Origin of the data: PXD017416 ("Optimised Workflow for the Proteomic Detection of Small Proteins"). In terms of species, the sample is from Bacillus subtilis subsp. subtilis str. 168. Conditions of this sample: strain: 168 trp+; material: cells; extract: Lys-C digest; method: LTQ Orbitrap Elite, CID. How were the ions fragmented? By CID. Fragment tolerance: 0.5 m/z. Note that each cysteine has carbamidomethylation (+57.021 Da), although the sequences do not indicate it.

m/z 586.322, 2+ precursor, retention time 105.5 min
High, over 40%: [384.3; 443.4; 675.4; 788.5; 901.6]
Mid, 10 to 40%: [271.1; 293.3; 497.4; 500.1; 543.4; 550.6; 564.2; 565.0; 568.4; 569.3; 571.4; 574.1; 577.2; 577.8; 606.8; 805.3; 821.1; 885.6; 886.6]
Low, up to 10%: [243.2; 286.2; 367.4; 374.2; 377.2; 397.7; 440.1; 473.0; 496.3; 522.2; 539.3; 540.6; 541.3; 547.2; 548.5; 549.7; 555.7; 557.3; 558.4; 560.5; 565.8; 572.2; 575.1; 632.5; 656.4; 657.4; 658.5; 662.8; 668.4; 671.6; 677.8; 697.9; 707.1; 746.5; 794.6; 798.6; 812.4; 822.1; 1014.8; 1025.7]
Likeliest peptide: (+43.01)-NIILDDANLK
Reliability: 0.80
Other candidates: another sequence or form 0.20
Observed mass: 1170.629 Da
Assigned peaks: 271.1 -> b2+, 367.4 -> b3-NH3+, 374.2 -> y3+, 384.3 -> b3+, 497.4 -> b4+, 658.5 -> y6-NH3+, 675.4 -> y6+, 788.5 -> y7+, 798.6 -> b7+, 901.6 -> y8+, 1014.8 -> y9+, 1025.7 -> b9+